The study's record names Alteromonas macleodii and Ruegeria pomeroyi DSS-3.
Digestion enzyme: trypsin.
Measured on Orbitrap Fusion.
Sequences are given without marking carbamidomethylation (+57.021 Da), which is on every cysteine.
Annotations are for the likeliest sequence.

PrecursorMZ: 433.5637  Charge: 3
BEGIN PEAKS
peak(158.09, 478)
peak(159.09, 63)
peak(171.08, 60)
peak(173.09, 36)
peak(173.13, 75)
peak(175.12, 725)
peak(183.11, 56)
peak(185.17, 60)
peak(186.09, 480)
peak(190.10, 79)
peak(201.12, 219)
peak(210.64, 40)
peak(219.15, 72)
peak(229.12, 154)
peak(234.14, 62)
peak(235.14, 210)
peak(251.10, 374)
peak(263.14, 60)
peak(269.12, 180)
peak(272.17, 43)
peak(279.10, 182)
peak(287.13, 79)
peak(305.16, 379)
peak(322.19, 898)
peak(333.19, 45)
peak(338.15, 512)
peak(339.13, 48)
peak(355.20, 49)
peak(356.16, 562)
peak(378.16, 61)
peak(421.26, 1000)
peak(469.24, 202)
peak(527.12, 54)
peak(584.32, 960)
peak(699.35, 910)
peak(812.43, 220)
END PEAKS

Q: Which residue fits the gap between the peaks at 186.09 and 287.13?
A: Delta = 101.04; match: threonine (T) (residue mass 101.05).

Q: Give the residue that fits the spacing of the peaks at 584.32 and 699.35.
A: The two peaks differ by 115.03; this matches aspartate (D), residue mass 115.03.

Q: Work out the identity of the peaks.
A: a2 = 158.09; int(AT) = 173.09; int(SI-CO) = 173.13; y1 = 175.12; int(SI-H2O) = 183.11; b2 = 186.09; int(SI) = 201.12; int(LD) = 229.12; int(YV-CO) = 235.14; int(DY-CO) = 251.10; int(YV) = 263.14; b3-H2O = 269.12; int(DY) = 279.10; b3 = 287.13; y2-NH3 = 305.16; y2 = 322.19; b4-H2O = 356.16; int(DYV) = 378.16; y3 = 421.26; b5-H2O = 469.24; y4 = 584.32; y5 = 699.35; y6 = 812.43

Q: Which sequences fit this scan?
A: NATSILDYVFR (confidence 99%)

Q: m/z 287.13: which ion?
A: The peak at m/z 287.13 belongs to b3, i.e. the first 3 residues (NAT), charge 1+.

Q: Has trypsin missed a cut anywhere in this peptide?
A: Missed cleavages: none.